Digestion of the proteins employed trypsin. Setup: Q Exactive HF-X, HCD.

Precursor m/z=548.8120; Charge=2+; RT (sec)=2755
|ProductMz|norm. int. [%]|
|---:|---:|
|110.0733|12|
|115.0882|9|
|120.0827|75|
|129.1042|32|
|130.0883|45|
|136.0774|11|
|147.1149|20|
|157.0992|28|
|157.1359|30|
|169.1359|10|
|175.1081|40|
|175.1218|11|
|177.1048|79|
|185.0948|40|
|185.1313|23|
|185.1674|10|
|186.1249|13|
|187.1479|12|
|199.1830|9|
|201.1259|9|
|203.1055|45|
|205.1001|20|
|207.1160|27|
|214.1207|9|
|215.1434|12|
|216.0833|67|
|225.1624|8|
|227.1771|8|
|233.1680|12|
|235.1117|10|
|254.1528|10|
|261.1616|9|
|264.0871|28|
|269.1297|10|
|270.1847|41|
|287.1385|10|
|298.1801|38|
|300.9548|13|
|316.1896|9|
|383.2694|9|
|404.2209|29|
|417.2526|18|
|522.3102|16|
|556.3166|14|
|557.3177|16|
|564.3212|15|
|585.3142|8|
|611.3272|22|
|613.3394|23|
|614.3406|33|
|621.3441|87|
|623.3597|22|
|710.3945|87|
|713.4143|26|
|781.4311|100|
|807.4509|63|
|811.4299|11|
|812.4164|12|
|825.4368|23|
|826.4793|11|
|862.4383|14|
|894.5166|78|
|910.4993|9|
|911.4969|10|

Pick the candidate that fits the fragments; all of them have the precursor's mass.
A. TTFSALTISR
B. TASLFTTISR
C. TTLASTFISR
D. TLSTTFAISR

C, which is TTLASTFISR. How many b and y ions does each candidate match? 3 for A, 1 for B, 8 for C and 1 for D.

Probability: 99%
Identified fragments:
mz,ion
175.1218,y1
522.3102,y4
623.3597,y5
710.3945,y6
781.4311,y7
894.5166,y8
203.1055,b2
316.1896,b3
185.0948,b2-H2O
298.1801,b3-H2O
175.1081,a2
120.0827,immonium F
Looks chimeric with: GVLLVGPPGTGK/2 at m/z 547.84, with y1 147.1149, b2 157.0992, b3 270.1847, b4 383.2694, y6 556.3166, y7 613.3394